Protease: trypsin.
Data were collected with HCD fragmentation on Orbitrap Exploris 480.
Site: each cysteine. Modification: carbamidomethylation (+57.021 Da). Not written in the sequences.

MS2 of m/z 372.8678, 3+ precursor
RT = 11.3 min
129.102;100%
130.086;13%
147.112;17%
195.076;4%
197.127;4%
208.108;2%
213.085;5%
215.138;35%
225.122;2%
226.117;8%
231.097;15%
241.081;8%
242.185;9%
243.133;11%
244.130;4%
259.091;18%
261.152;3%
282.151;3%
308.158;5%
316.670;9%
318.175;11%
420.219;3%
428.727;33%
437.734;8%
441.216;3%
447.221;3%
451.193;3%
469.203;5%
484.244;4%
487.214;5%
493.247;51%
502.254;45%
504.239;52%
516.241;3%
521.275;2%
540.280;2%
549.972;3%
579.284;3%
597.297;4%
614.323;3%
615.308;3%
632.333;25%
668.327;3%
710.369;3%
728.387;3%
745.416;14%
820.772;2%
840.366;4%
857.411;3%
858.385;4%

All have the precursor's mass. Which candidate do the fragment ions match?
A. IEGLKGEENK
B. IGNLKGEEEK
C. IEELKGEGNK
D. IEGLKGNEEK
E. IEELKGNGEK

Select C (IEELKGEGNK).

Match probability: 0.99
Marked peaks: 147.112 (y1) | 261.152 (y2) | 318.175 (y3) | 447.221 (y4) | 504.239 (y5) | 632.333 (y6) | 316.670 (y6++) | 745.416 (y7) | 437.734 (y8++) | 502.254 (y9++) | 243.133 (b2) | 428.727 (b8++) | 129.102 (y1-H2O) | 130.086 (y1-NH3) | 244.130 (y2-NH3) | 487.214 (y5-NH3) | 614.323 (y6-H2O) | 615.308 (y6-NH3) | 308.158 (y6-NH3++) | 728.387 (y7-NH3) | 493.247 (y9-H2O++) | 225.122 (b2-H2O) | 215.138 (a2) | 231.097 (internal EE-CO) | 241.081 (internal EE-H2O) | 242.185 (internal LK) | 259.091 (internal EE)